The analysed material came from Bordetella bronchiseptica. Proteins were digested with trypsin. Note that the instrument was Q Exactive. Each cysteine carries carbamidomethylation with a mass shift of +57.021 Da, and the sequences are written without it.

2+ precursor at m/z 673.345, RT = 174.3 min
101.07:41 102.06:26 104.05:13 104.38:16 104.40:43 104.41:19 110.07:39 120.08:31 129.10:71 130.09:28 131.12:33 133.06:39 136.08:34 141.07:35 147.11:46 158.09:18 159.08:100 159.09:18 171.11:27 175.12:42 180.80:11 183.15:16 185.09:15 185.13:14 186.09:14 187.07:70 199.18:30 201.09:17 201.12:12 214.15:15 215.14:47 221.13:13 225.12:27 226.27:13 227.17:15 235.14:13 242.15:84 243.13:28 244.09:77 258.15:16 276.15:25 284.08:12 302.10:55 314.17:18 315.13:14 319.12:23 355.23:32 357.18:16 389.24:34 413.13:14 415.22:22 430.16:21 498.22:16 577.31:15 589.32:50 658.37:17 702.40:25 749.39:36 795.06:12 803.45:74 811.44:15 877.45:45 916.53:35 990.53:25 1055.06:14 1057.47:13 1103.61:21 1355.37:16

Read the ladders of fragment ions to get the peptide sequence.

Precursor neutral mass is 1344.675 Da (m/z 673.345, charge state 2+).

In the y series, reading runs from the C-terminus and begins at water plus a proton (19.018):
y1 147.11: +128.09 = K
y2 276.15: +129.04 = E
y3 389.24: +113.09 = L/I
y5 589.32: +200.08 = a gap (could be A + E, in either order)
y6 702.40: +113.08 = L/I
y7 803.45: +101.05 = T
y8 916.53: +113.08 = L/I
The last y ion falls 429.15 short of MH+, which corresponds to unidentified residues

b series, read from the N-terminus, starting from a proton (1.007):
b(n) 187.07: +186.06 = a gap (could be W, or A + D, or E + G, in either order)
b(n) 302.10: +115.03 = D
b(n) 430.16: +128.06 = Q

Partial sequence: <gap 186.06>DQLTL<gap 200.08>LEK. Read L as L or I.

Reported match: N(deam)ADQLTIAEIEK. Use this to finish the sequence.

N(deam)A accounts for the 186.06 gap (calc. 186.064).
AE accounts for the 200.08 gap (calc. 200.080).
Whole peptide: calculated 1344.677 Da, measured 1344.675.

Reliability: 98%
Peak labels: immonium Q at 101.07; immonium E at 102.06; y1-H2O at 129.10; y1-NH3 at 130.09; y1 at 147.11; a2 at 159.08; b2 at 187.07; y2-H2O at 258.15; y2 at 276.15; b3-H2O at 284.08; b3 at 302.10; internal IAE at 314.17; internal DQL at 357.18; y3 at 389.24; b4-NH3 at 413.13; internal TIAE at 415.22; b4 at 430.16; y5 at 589.32; y6 at 702.40; y7 at 803.45; y8 at 916.53